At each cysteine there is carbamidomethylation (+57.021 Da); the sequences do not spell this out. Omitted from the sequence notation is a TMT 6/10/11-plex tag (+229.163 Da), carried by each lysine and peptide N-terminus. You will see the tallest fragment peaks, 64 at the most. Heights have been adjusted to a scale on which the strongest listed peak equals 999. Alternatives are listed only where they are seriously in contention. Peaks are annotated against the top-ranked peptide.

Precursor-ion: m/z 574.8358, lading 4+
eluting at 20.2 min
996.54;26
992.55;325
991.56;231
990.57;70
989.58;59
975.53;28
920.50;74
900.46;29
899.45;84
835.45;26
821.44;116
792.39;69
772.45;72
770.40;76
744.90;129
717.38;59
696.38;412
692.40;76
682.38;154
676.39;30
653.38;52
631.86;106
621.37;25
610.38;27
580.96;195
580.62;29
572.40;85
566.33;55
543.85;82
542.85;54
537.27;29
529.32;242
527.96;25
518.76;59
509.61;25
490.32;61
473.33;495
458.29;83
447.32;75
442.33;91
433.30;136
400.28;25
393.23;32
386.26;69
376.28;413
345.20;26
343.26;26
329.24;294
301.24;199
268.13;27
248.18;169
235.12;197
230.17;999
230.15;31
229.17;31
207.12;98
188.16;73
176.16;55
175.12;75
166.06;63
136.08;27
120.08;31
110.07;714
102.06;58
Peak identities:
376.28: y(1)
473.33: y(2)
572.40: y(3)
329.24: b(1)
400.28: b(2)
529.32: b(3)
631.86: b(10) 2+
696.38: b(11) 2+
744.90: b(12) 2+
989.58: b(7)-H2O
990.57: b(7)-NH3
301.24: a(1)
207.12: int. PH-CO
235.12: int. PH
102.06: imm(E)
110.07: imm(H)
230.17: tag ion
Hits: {"VAEPPQRPASEPHVVPK": "confident, 99%"}
Modified residues: only the fixed ones
Molecular formula: C98[13C]8H172N26[15N]2O28
Mass error: +1.6 ppm
Share of listed intensity explained: 58%
Protein: Titin (TTN, Q8WZ42)
Order not fixed by the main ion series: P4-S10, H13-V14

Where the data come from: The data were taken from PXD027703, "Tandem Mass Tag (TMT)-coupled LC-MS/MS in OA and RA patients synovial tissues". Sample origin: Homo sapiens. Sample details: run type: fraction series; material: synovial tissue; mixed groups: rheumatoid arthritis pools and osteoarthritis pools; extract: high pH reversed-phase peptide fraction. Proteolysis was carried out with trypsin. Acquisition details: instrument Q Exactive, fragmentation HCD.